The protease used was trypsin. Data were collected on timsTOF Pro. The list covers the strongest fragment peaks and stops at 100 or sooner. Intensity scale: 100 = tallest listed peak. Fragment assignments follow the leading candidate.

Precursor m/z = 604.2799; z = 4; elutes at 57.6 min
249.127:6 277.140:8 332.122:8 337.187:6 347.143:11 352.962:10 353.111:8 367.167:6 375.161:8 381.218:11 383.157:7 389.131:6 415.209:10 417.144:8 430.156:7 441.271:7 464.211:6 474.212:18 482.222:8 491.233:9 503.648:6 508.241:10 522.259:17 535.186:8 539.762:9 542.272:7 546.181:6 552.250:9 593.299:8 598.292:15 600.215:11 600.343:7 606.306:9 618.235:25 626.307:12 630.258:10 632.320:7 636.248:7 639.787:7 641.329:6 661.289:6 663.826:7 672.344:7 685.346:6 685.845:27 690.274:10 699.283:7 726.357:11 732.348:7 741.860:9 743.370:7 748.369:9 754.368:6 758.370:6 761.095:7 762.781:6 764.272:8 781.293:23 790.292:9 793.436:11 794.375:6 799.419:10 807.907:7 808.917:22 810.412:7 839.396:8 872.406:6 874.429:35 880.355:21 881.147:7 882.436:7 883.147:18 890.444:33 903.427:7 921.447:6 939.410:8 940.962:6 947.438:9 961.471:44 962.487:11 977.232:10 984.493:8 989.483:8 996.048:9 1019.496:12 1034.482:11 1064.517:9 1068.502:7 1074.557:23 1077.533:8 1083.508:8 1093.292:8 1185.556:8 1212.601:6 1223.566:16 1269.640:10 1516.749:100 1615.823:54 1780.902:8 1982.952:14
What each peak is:
632.320: y5
874.429: y7 +EI
961.471: y8 +S
1074.557: y9 +L
606.306: y10++ +H
685.346: y12++ +TG
1516.749: y13 +F
1615.823: y14 +V
1019.496: y18++
636.248: b7
626.307: y11-NH3++
799.419: y14-H2O++
618.235: b7-H2O
781.293: b8-H2O
880.355: b9-H2O
ID: SDSSGTTYVFTGHLSEINSHFK
Assignment confidence: strong, 90%
PTMs: none; Chemical formula: C106H156N28O37; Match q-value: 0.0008; Neutral mass: 2413.090 Da; Residues the ladder does not order: S1-S4, G5-T7, T11-G12, E16-I17, N18-K22